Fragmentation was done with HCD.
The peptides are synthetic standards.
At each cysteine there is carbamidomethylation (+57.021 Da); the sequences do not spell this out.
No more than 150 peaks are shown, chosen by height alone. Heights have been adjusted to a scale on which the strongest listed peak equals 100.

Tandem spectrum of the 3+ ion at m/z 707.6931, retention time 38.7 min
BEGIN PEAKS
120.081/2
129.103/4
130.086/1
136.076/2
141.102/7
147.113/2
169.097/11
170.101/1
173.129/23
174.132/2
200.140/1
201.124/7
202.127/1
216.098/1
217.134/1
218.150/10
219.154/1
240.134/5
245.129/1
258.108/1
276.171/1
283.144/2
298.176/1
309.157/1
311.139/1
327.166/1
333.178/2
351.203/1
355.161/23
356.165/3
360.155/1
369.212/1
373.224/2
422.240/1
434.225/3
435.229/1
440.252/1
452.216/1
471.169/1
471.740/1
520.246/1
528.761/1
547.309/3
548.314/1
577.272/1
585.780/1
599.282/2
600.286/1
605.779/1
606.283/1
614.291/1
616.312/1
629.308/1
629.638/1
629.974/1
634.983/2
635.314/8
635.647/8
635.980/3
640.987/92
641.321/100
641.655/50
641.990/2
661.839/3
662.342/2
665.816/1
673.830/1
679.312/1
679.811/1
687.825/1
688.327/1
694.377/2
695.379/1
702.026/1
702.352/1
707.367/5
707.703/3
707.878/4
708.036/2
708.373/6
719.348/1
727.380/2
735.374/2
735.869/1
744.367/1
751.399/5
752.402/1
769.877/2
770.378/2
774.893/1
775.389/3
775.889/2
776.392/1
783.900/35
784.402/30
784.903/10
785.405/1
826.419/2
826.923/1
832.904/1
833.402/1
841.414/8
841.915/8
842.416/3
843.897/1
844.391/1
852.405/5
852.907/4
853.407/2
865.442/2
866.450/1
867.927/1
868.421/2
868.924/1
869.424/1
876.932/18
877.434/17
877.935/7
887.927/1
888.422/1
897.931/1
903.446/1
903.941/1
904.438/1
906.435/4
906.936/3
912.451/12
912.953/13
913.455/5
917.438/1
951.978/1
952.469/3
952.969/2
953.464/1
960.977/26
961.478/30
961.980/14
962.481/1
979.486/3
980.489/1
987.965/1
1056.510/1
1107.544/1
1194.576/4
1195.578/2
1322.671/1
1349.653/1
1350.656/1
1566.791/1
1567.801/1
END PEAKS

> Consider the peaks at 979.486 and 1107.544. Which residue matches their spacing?
The gap is 128.058, which matches glutamine (Q), residue mass 128.059.

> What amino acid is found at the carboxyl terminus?
The residue is lysine (K).

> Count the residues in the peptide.
A total of 20 residues.

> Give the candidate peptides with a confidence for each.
{"SLPAADPFKSQNNGFLTDAK": "very strong, 99%"}

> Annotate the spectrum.
mz,ion
120.081,imm F
129.103,y1-H2O
130.086,y1-NH3
141.102,int PA-CO
147.113,y1
169.097,int PA
170.101,int PA isotope
173.129,a2
174.132,a2 isotope
200.140,y2-H2O
201.124,b2
202.127,b2 isotope
216.098,int SQ
217.134,int PF-CO
218.150,y2
219.154,y2 isotope
240.134,int PAA
245.129,int PF
258.108,int AAD
276.171,int FK
298.176,b3
333.178,y3
351.203,b4-H2O
355.161,int PAAD
356.165,int PAAD isotope
360.155,int DPF
369.212,b4
373.224,int PFK
422.240,b5-H2O
434.225,y4
435.229,y4 isotope
440.252,b5
452.216,int PAADP
547.309,y5
548.314,y5 isotope
599.282,int PAADPF
600.286,int PAADPF isotope
640.987,y18 3+
641.321,y18 3+ isotope
641.655,y18 3+ 2nd isotope
641.990,y18 3+ 3rd isotope
661.839,y12 2+
662.342,y12 2+ isotope
694.377,y6
695.379,y6 isotope
735.374,y13 2+
735.869,y13 2+ isotope
751.399,y7
752.402,y7 isotope
774.893,y14-H2O 2+
775.389,y14-NH3 2+
775.889,y14-NH3 2+ isotope
776.392,y14-NH3 2+ 2nd isotope
783.900,y14 2+
784.402,y14 2+ isotope
784.903,y14 2+ 2nd isotope
785.405,y14 2+ 3rd isotope
832.904,y15-NH3 2+
833.402,y15-NH3 2+ isotope
841.414,y15 2+
841.915,y15 2+ isotope
842.416,y15 2+ 2nd isotope
865.442,y8
866.450,y8 isotope
867.927,y16-H2O 2+
868.421,y16-NH3 2+
868.924,y16-NH3 2+ isotope
869.424,y16-NH3 2+ 2nd isotope
876.932,y16 2+
877.434,y16 2+ isotope
877.935,y16 2+ 2nd isotope
903.446,y17-H2O 2+
903.941,y17-NH3 2+
904.438,y17-NH3 2+ isotope
912.451,y17 2+
912.953,y17 2+ isotope
913.455,y17 2+ 2nd isotope
951.978,y18-H2O 2+
952.469,b18 2+
952.969,b18 2+ isotope
953.464,b18 2+ 2nd isotope
960.977,y18 2+
961.478,y18 2+ isotope
961.980,y18 2+ 2nd isotope
962.481,y18 2+ 3rd isotope
979.486,y9
980.489,y9 isotope
1107.544,y10
1194.576,y11
1195.578,y11 isotope
1322.671,y12
1566.791,y14
1567.801,y14 isotope